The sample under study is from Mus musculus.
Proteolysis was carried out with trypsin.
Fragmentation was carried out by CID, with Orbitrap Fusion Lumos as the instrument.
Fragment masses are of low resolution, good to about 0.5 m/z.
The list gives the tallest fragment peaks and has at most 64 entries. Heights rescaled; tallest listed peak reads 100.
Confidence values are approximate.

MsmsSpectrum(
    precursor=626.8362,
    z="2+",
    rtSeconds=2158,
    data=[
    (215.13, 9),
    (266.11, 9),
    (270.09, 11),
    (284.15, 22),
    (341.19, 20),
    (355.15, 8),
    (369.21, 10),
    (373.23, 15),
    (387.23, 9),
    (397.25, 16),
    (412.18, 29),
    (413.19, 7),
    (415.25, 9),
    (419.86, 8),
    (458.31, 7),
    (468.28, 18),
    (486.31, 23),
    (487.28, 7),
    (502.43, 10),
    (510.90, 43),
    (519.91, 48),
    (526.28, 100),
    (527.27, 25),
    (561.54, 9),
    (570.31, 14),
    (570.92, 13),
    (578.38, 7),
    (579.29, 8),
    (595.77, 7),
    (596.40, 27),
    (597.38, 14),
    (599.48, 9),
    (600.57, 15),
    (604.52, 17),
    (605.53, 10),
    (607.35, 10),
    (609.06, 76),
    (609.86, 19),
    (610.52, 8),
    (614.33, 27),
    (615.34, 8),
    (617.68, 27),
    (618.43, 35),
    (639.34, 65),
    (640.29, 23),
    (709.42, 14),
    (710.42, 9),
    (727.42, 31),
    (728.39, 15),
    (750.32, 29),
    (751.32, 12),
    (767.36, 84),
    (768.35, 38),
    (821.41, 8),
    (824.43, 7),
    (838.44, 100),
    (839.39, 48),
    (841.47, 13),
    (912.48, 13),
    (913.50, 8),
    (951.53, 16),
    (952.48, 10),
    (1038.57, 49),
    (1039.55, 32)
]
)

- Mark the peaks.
  270.09 -> y2, 341.19 -> y3, 412.18 -> y4, 526.28 -> y5, 639.34 -> y6, 767.36 -> y7, 838.44 -> y8, 419.86 -> y8(2+), 951.53 -> y9, 1038.57 -> y10, 519.91 -> y10(2+), 570.31 -> y11(2+), 215.13 -> b2, 415.25 -> b4, 486.31 -> b5, 614.33 -> b6, 727.42 -> b7, 841.47 -> b8, 912.48 -> b9, 821.41 -> y8-17, 284.15 -> b3-18, 397.25 -> b4-18, 468.28 -> b5-18, 596.40 -> b6-18, 709.42 -> b7-18, 824.43 -> b8-17, 387.23 -> a4, 458.31 -> a5, 413.19 -> y4 M+1, 487.28 -> b5 M+1, 527.27 -> y5 M+1, 615.34 -> b6 M+1, 640.29 -> y6 M+1, 728.39 -> b7 M+1, 768.35 -> y7 M+1, 839.39 -> y8 M+1, 913.50 -> b9 M+1, 952.48 -> y9 M+1, 1039.55 -> y10 M+1

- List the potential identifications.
  ITSLAQLNAANH [99%]

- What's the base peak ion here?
  m/z: 838.44 | Ion: y8 | Description: the last 8 residues (AQLNAANH), charge 1+

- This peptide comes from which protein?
  Glutamine amidotransferase-like class 1 domain-containing protein 3, mitochondrial (Gatd3, Q9D172), residues 115 to 126; it is shared, with other genes numbering 1.

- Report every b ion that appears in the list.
  b2, b4, b5, b6, b7, b8 and b9.

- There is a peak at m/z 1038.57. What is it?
  Identity of m/z 1038.57: y10 - the last 10 residues (SLAQLNAANH), charge 1+.